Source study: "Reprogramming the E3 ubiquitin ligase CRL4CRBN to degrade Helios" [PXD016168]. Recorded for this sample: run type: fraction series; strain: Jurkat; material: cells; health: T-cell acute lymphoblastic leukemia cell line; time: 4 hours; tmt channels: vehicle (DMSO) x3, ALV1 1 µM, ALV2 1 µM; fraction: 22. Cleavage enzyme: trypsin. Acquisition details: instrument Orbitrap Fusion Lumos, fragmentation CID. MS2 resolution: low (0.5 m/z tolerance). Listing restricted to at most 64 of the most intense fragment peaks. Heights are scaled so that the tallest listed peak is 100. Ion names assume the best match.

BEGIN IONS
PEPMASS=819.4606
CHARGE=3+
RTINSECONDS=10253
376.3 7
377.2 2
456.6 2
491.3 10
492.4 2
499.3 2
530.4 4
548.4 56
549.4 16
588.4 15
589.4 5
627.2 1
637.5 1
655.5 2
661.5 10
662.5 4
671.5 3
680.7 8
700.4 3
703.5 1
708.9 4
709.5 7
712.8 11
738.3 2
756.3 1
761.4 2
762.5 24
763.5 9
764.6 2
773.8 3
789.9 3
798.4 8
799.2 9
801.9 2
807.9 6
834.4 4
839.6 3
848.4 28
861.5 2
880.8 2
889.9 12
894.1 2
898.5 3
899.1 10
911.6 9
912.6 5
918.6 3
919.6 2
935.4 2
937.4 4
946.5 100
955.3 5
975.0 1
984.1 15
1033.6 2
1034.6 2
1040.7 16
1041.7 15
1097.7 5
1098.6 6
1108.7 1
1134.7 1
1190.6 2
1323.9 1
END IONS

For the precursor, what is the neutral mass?
2455.360 Da = 3 × (m/z − 1.00728).

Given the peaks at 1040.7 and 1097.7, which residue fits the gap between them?
Observed difference: 57.0. Matching residue: glycine (G). Residue mass: 57.0.

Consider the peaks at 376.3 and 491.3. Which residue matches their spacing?
The peaks are 115.0 apart, matching aspartate (D) with residue mass 115.0.

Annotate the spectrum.
- y1+, 376.3
- y1+ 13C, 377.2
- y2+, 491.3
- y2+ 13C, 492.4
- y3-H2O+, 530.4
- y3+, 548.4
- y3+ 13C, 549.4
- b4+, 588.4
- b4+ 13C, 589.4
- y4+, 661.5
- y4+ 13C, 662.5
- y11-H2O++, 671.5
- y11++, 680.7
- y12++, 708.9
- b12++, 712.8
- y5+, 762.5
- y5+ 13C, 763.5
- b6+ or b14++, 798.4
- b15++, 848.4
- b16++, 898.5
- b7+, 911.6
- b7+ 13C, 912.6
- y7+, 918.6
- y7+ 13C, 919.6
- y8+, 1033.6
- y8+ 13C, 1034.6
- b8+, 1040.7
- b9+, 1097.7
- y9+, 1134.7

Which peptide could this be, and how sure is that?
(+229.16)-GSTLPLLEGPQTDGVTIGDK(+229.16)
Match probability: 99%

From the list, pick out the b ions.
b4, b7, b8, b9, b12, b15 and b16.

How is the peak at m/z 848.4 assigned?
You are looking at b15++ at m/z 848.4, which corresponds to the first 15 residues (GSTLPLLEGPQTDGV), charge 2+.

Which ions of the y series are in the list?
y1, y2, y3, y4, y5, y7, y8, y9, y11 and y12.